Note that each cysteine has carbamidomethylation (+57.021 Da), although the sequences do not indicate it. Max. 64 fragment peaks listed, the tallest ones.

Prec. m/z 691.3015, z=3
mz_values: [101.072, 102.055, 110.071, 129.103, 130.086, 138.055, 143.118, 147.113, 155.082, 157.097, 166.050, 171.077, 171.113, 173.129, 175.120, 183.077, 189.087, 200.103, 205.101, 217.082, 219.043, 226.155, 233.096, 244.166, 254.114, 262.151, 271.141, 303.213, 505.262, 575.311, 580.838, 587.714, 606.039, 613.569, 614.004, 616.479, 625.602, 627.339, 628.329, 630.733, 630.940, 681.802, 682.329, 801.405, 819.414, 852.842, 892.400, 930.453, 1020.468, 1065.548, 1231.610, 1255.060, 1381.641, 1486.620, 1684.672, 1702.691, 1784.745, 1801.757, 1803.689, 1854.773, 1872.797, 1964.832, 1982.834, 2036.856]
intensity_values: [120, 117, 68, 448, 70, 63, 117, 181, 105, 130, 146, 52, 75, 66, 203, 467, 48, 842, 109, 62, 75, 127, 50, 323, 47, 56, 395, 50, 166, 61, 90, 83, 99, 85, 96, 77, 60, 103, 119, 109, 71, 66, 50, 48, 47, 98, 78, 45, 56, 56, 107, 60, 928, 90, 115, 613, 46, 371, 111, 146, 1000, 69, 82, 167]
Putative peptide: AQAVSEEEEEEEGKSSSPK and a sodium ion in place of a proton (+21.982 Da), position not fixed by the fragments
How sure: possible
Observed mass: 2070.883 Da
Ion assignments:
* 147.113 = y(1)
* 244.166 = y(2)
* 505.262 = y(5)
* 819.414 = y(8)
* 1486.620 = y(13)
* 1702.691 = y(15)
* 1801.757 = y(16)
* 1872.797 = y(17)
* 200.103 = b(2)
* 271.141 = b(3)
* 129.103 = y(1)-H2O
* 130.086 = y(1)-NH3
* 226.155 = y(2)-H2O
* 157.097 = y(3)-H2O++
* 801.405 = y(8)-H2O
* 930.453 = y(9)-H2O
* 1684.672 = y(15)-H2O
* 1784.745 = y(16)-NH3
* 1854.773 = y(17)-H2O
* 1982.834 = y(18)-H2O
* 183.077 = b(2)-NH3
* 254.114 = b(3)-NH3
* 143.118 = AV-CO internal
* 171.113 = AV internal
* 189.087 = SE-CO internal
* 217.082 = SE internal
* 101.072 = Imm-Q
* 102.055 = Imm-E

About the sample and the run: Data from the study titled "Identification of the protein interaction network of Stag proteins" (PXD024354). The sample analysed here came from Homo sapiens. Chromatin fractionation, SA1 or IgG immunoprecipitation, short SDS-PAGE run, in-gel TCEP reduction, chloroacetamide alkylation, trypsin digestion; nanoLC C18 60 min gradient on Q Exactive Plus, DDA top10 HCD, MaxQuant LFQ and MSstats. Conditions of this sample: strain: HCT116 RAD21-mAID-mClover OsTIR1; material: chromatin-bound protein immunoprecipitate. Proteins were proteolysed with trypsin. Where isotope peaks gave a fragment's charge, it was converted to its singly charged m/z.